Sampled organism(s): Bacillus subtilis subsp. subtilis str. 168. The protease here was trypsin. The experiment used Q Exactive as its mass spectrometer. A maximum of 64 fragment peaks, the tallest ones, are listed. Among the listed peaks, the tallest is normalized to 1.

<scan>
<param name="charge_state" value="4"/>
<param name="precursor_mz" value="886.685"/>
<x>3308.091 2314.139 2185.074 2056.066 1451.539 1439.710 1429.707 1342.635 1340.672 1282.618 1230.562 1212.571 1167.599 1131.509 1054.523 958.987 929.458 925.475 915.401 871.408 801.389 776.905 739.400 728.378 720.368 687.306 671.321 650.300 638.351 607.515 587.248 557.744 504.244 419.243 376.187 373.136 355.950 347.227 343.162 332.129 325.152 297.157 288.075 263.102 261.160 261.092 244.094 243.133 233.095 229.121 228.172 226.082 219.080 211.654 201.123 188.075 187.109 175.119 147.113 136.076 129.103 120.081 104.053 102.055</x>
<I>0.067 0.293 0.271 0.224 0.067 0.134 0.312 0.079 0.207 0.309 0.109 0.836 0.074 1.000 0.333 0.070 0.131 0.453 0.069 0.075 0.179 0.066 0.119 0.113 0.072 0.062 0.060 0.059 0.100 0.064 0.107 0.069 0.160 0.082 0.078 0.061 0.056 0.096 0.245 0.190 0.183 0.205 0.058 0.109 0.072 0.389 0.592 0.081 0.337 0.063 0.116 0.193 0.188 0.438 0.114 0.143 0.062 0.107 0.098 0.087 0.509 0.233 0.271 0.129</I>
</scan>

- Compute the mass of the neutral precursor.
  3542.711 Da, obtained as 4 × (m/z − 1.00728).

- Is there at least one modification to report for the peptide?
  No.

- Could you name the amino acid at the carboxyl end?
  Arginine, R.

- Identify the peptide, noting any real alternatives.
  MEALREAQSDVEEGADFLIVKPSLSYMDIMR (99%)

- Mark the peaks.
  y1	175.119
y3	419.243
y7	915.401
y10	1212.571
y11	1340.672
y12++	720.368
y13++	776.905
y18	2056.066
y19	2185.074
y20	2314.139
b2	261.092
b3	332.129
b7	801.389
b8	929.458
b10	1131.509
b11	1230.562
b10-NH3++	557.744
b12-H2O++	671.321
a2	233.095
SL internal	201.123
VK internal	228.172
GAD internal	244.094
FL internal	261.160
DF internal	263.102
EGAD internal	373.136
DFL internal	376.187
immonium E	102.055
immonium M	104.053
immonium F	120.081
immonium Y	136.076

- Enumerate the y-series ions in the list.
  y1, y3, y7, y10, y11, y12, y13, y18, y19 and y20.

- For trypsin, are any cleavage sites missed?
  The sequence shows 1: after R5.

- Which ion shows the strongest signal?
  The signal at m/z 1131.509 is annotated b10: the first 10 residues (MEALREAQSD), charge 1+.

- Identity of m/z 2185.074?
  The peak at m/z 2185.074 comes from y19, that is, the last 19 residues (EGADFLIVKPSLSYMDIMR), charge 1+.